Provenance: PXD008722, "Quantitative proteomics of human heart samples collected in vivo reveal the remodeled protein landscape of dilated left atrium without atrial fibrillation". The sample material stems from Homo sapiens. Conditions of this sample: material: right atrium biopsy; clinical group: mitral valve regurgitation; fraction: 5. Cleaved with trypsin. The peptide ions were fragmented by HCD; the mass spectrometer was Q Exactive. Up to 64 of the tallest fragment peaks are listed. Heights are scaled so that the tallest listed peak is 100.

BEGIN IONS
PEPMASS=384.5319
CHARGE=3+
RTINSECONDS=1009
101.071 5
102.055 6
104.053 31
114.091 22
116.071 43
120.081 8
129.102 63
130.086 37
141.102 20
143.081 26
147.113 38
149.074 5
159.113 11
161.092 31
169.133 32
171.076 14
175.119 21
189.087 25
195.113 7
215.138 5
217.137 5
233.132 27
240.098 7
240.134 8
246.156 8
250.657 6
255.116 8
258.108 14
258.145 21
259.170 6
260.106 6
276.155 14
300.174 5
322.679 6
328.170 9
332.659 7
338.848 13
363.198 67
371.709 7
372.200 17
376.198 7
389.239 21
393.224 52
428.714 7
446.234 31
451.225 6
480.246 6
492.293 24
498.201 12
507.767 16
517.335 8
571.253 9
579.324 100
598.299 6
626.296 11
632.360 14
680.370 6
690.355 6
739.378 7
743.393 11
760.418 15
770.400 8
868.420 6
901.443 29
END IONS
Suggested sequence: M(ox)IMQDKLEK
P(correct): 90%
Other possibilities: MIM(ox)QDKLEK (5%)
These differ only in where the modification sits.
Chemical formula: C48H86N12O16S2 | Precursor mass error: +1.1 ppm | Share of listed intensity explained: 41%
Peak identities (first sequence): {"363.198": "p-CH4SO^3+", "129.102": "y1-H2O", "147.113": "y1", "130.086": "y1-NH3", "446.234": "y7^2+", "104.053": "M immonium", "233.132": "a2", "258.145": "y2-H2O", "389.239": "y3", "372.200": "y6-NH3^2+", "760.418": "y6", "632.360": "y5", "276.155": "y2", "743.393": "y6-NH3", "328.170": "b3-CH4SO", "571.253": "b5-CH4SO", "517.335": "y4", "371.709": "y6-H2O^2+", "250.657": "y4-NH3^2+", "102.055": "E immonium", "259.170": "y4^2+", "101.071": "Q immonium"}